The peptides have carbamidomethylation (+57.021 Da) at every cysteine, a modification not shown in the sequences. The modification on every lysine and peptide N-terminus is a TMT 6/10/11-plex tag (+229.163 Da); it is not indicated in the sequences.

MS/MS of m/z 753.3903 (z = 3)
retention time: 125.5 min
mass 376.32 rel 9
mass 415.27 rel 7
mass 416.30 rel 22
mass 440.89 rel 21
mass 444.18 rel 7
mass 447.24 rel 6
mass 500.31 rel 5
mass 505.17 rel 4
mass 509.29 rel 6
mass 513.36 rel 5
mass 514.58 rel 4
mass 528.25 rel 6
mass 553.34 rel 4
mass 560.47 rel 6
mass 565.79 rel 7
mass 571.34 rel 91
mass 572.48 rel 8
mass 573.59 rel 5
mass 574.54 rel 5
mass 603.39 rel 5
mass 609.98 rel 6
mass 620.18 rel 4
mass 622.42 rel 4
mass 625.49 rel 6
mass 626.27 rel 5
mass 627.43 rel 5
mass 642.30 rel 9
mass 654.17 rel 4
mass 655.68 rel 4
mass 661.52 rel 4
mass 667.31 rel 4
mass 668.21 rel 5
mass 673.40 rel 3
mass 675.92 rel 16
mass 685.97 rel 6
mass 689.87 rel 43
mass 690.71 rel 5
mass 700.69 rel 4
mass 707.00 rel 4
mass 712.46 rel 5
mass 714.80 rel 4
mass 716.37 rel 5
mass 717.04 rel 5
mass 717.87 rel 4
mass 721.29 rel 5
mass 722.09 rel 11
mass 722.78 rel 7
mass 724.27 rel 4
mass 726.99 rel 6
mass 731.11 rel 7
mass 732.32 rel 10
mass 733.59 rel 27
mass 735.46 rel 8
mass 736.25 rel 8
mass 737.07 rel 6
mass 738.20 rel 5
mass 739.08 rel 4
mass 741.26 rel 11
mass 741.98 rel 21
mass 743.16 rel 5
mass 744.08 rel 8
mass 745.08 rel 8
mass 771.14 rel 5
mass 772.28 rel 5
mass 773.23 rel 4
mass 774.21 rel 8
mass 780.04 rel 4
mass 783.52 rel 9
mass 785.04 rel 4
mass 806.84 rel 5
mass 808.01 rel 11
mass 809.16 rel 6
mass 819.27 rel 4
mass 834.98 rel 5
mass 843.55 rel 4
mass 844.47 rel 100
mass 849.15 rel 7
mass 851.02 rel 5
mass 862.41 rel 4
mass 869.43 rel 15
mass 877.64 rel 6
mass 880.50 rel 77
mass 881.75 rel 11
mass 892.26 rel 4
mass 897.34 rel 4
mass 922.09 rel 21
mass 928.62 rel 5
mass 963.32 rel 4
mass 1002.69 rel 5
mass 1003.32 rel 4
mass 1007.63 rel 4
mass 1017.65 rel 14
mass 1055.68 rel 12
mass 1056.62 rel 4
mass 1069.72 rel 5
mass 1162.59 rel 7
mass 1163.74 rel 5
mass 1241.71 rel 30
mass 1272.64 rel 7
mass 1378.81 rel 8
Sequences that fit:
  ADPELNWWHPPDPSVLR, probability 99%
Molecular formula: C102[13C]4H153N26[15N]O28 | Bonds covered: 9 of 16 | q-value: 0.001 | Measured neutral mass: 2257.149 Da
Fragment annotation: [(844.47, "b12^2+"), (571.34, "y5"), (880.50, "y8"), (689.87, "b9^2+"), (1241.71, "b8"), (416.30, "b2"), (922.09, "y15^2+"), (440.89, "y8^2+"), (869.43, "b6"), (1017.65, "y9"), (1055.68, "b7"), (642.30, "b4"), (783.52, "y7"), (572.48, "y5 isotope"), (1378.81, "b9"), (509.29, "y9^2+"), (513.36, "b3"), (1056.62, "b7 isotope")]

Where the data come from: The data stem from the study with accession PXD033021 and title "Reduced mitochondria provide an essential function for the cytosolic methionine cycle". Sample species: Paratrimastix pyriformis. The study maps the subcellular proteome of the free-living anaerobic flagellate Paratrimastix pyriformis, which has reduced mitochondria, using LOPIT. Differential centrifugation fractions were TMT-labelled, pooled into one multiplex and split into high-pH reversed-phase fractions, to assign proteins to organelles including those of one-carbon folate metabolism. The sample: material: cells; tmt channels: differential centrifugation subcellular fractions (LOPIT). Peptides were produced with trypsin as the protease. Precursors were fragmented using CID; instrument: Orbitrap Fusion. Fragment tolerance: 0.5 m/z.